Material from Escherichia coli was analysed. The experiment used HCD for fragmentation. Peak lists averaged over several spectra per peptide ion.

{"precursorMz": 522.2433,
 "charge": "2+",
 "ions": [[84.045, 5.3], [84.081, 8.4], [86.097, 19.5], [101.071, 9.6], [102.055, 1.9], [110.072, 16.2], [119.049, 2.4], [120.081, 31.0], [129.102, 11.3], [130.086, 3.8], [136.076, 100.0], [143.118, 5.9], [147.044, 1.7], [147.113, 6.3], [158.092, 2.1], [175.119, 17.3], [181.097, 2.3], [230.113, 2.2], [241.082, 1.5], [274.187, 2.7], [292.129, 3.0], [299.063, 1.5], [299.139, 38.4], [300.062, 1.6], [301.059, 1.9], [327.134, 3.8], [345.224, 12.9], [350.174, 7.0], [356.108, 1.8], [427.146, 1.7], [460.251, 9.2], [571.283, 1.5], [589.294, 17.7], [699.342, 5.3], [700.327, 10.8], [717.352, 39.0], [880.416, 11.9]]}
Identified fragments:
imm. E-H2O: 84.045
imm. Q: 101.071
imm. E: 102.055
imm. Y: 136.076
y1-NH3: 158.092
y1: 175.119
y2: 274.187
int(YQ): 292.129
a2: 299.139
b2: 327.134
y3: 345.224
y6-H2O^2+: 350.174
y4: 460.251
y5-H2O: 571.283
y5: 589.294
y6-H2O: 699.342
y6-NH3: 700.327
y6: 717.352
y7: 880.416
Best candidate: YYQEDAVR [99%]
Mods: none
Formula: C46H66N12O16
Organism: Escherichia coli